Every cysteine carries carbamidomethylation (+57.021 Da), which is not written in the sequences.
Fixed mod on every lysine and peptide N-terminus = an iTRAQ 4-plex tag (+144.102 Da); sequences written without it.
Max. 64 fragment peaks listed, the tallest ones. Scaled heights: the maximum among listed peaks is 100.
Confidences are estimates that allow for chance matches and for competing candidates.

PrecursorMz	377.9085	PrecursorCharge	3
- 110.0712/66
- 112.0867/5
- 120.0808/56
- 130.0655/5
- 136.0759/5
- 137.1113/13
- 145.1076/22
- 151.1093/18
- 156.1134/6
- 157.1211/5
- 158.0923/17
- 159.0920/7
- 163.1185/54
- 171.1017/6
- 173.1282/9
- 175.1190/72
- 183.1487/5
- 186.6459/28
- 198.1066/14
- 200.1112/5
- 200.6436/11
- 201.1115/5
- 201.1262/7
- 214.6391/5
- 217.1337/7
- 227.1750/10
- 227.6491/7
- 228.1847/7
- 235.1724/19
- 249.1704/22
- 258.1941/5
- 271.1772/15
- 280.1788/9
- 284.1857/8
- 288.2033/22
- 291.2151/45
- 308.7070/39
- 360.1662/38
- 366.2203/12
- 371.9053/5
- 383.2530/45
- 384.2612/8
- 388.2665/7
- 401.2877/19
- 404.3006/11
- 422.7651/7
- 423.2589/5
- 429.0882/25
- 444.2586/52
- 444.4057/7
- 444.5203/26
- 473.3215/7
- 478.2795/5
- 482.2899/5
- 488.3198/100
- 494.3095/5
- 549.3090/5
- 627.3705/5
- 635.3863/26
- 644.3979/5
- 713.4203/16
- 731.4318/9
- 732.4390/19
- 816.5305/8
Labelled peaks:
| m/z | ion |
|---|---|
| 175.1190 | y1 |
| 288.2033 | y2 |
| 401.2877 | y3 |
| 488.3198 | y4 |
| 635.3863 | y5 |
| 732.4390 | y6 |
| 151.1093 | b1++ |
| 200.6436 | b2++ |
| 249.1704 | b3++ |
| 644.3979 | b4 |
| 731.4318 | b5 |
| 366.2203 | b5++ |
| 422.7651 | b6++ |
| 158.0923 | y1-NH3 |
| 271.1772 | y2-NH3 |
| 384.2612 | y3-NH3 |
| 383.2530 | b2-NH3 |
| 627.3705 | b4-NH3 |
| 713.4203 | b5-H2O |
| 371.9053 | precursor-H2O+++ |
| 227.1750 | LL internal |
| 112.0867 | imm(R-NH3) |
| 120.0808 | imm(F) |
Sequence: RVPFSLLR
Est. probability: 0.99
Alternatives: none in contention
Modified residues: only the fixed ones; Chemical formula: C50[13C]3H90N15[15N]O11; Intensity explained: 46%; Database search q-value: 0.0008; From protein: Heat shock protein beta-1 (HSPB1, P04792); Protein positions: 5-12; Taxon: Homo sapiens; Observed mass: 1130.704 Da; Residues whose order the peaks leave open: none

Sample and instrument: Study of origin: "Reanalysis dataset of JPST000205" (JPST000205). The material is from Homo sapiens. The sample: strain: HCT116; material: cells; health: colorectal cancer; itraq mix: metastatic clone (116, 117) vs non-metastatic parent clone (114, 115). Protease used: trypsin. Run on LTQ Orbitrap Velos.